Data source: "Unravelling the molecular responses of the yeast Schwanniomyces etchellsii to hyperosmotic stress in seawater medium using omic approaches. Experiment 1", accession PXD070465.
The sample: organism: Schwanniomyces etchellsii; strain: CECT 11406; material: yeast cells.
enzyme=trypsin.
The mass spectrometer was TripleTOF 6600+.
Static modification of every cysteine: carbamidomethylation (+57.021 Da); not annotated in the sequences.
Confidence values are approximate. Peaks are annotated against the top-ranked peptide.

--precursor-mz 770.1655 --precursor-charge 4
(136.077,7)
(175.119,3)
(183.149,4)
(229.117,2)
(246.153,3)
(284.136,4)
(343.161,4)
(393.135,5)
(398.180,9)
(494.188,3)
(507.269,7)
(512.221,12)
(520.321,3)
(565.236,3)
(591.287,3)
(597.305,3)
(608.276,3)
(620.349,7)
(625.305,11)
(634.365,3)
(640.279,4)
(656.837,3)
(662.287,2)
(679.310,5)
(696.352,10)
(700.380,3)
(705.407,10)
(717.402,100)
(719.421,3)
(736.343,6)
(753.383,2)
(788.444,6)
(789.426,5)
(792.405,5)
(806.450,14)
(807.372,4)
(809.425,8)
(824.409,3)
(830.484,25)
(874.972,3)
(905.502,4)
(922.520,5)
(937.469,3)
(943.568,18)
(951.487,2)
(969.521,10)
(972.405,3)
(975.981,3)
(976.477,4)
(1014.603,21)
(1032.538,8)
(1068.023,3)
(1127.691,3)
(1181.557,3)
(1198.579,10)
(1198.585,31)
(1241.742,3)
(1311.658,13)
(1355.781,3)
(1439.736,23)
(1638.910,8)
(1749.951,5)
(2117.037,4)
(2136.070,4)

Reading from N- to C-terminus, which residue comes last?
Arginine, written R.

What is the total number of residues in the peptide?
It contains 27 residues.

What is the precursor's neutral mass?
Subtract 1.00728 from the m/z and multiply the result by 4: 3076.633 Da.

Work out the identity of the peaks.
y1 +R 175.119
y2 +A 246.153
y4 +FN 507.269
y5 +L 620.349
y6 +P 717.402
y7 +L 830.484
y8 +L 943.568
y9 +A 1014.603
y10 +L 1127.691
y11 +N 1241.742
y12 +N 1355.781
y14 +PW 1638.910
b5 520.321
b6 +N 634.365
b7 +A 705.407
b8 +T 806.450
b9 +Y 969.521
b11 +ND 1198.585
b12 +I 1311.658
b13 +Q 1439.736
b17^2 975.981
b18^2 +L 1032.538
b19^2 +A 1068.023
y6-17 700.380
y15-17 1749.951
b8-18 788.444
b8-17 789.426
b9-18 951.487
b11-17 1181.557
b11-17^2 591.287
b19-18 2117.037
int. DI 229.117
int. NDI 343.161
int. PWN 398.180
int. TYND 494.188
int. PWNN 512.221
int. PWNNL 625.305
Imm-Y 136.077
b17^2+i 976.477

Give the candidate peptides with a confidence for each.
{"LIHGVNATYNDIQPWNNLALLPLFNAR": 0.99}